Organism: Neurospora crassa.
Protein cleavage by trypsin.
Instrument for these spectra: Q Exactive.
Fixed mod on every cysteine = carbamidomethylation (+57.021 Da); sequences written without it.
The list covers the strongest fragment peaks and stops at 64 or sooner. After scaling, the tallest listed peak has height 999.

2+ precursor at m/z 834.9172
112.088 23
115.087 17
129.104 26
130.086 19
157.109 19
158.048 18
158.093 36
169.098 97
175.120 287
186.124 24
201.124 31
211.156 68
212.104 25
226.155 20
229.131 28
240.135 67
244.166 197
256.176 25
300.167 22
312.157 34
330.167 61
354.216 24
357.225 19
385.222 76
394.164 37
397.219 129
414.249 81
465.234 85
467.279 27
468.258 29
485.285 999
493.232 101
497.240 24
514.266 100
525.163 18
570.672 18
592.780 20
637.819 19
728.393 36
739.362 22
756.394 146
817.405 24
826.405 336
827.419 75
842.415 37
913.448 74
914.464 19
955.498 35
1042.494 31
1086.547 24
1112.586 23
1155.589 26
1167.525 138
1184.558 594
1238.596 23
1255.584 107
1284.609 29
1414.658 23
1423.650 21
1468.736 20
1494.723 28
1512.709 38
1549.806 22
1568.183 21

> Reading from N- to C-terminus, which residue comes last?
The residue is arginine (R).

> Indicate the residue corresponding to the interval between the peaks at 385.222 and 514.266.
The spacing of 129.044 matches glutamate (E), whose residue mass is 129.043.

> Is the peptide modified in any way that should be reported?
None.

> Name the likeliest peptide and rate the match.
RVEELEAQNDAPAAR - 0.99

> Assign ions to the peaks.
y5 485.29
b10 1184.56
precursor-NH3^2+ 826.41
y1 175.12
b6 756.39
b10-NH3 1167.53
y4-NH3 397.22
b11 1255.58
b4 514.27
int(AP) 169.10
y4 414.25
b3 385.22
b7 827.42
y9 913.45
int(APA) 240.14
y14 1512.71
y8 842.42
y1-NH3 158.09
a6 728.39
b8 955.50
y10 1042.49
y12 1284.61
y5-NH3 468.26
b14 1494.72
y2-NH3 229.13
y11 1155.59
b2 256.18
b4-NH3 497.24
imm(R-NH3) 112.09
y3-NH3 300.17
b6-NH3 739.36
b10^2+ 592.78
a3 357.23
y1-H2O 157.11

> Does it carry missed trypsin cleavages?
Missed cleavage count: 1; located after R1.

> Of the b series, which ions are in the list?
b2, b3, b4, b6, b7, b8, b10, b11 and b14.

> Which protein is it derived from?
Hsc70 cochaperone (NCU10273, A7UWE4), residues 228 to 242.